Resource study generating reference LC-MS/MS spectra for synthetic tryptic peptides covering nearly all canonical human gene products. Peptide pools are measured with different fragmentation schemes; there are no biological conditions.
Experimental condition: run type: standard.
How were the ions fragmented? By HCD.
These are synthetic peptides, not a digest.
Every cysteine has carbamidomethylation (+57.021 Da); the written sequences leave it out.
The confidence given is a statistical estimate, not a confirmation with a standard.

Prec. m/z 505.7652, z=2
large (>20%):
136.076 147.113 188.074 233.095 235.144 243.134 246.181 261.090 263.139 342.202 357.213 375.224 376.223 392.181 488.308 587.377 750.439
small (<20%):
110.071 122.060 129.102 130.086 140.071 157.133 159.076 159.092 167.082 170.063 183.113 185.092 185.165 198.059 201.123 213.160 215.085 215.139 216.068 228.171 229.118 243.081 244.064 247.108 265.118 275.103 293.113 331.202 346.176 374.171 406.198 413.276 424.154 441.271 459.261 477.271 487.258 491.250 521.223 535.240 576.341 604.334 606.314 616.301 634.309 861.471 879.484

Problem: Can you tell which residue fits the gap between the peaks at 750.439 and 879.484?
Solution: The difference is 129.045, which corresponds to glutamate (E), residue mass 129.043.

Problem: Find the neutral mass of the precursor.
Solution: It comes to 1009.516 Da, via (m/z − 1.00728) × 2.

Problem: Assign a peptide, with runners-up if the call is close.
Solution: MEYVLEVK, probability 0.99

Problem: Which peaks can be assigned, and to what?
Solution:
a2 233.095
y2 246.181
b2 261.090
y4 488.308
int YV 263.139
int LE 243.134
y6 750.439
y3-H2O 357.213
int VLE 342.202
immonium Y 136.076
int YV-CO 235.144
y1 147.113
int EYV 392.181
y5 587.377
int YVL 376.223
y3 375.224
int EY 293.113
y1-H2O 129.102
y7 879.484
int VL 213.160
int EYV-H2O 374.171
y1-NH3 130.086
b3 424.154
int EY-CO 265.118
y2-H2O 228.171
int VL-CO 185.165
int LE-CO 215.139
int VLEV 441.271
y7-H2O 861.471
b2-H2O 243.081
int EV-CO 201.123
int EY-H2O 275.103
int EV 229.118